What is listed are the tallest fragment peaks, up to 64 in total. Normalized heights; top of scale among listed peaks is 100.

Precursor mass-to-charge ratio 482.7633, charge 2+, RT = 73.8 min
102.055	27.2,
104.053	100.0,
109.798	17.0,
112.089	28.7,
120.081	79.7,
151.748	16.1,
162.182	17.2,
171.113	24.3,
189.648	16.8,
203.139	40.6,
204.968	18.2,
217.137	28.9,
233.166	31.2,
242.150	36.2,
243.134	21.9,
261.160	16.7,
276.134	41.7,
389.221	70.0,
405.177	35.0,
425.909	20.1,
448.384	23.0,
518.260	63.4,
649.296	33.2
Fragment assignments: {"203.14": "y2", "171.11": "b2", "242.15": "b3", "389.22": "b4", "233.17": "FI-CO internal", "243.13": "IE internal", "261.16": "FI internal", "276.13": "GAF internal", "102.06": "imm(E)", "104.05": "imm(M)", "120.08": "imm(F)"}
Interpretation: IGAFIEMLA, secure
PTMs: none; Calculated mass: 963.5099 Da; Precursor mass error: +2.2 ppm; Cleavages seen: 4 of 8; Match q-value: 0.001; Measured neutral mass: 963.512 Da; Order not shown by the fragments: I1-G2, I5-M7, L8-A9

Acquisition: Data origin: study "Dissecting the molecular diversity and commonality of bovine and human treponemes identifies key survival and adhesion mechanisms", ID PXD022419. Recorded for this sample: organism: Treponema pedis; material: cell pellet. The peptides come from proteins digested with trypsin. Measured on Q Exactive.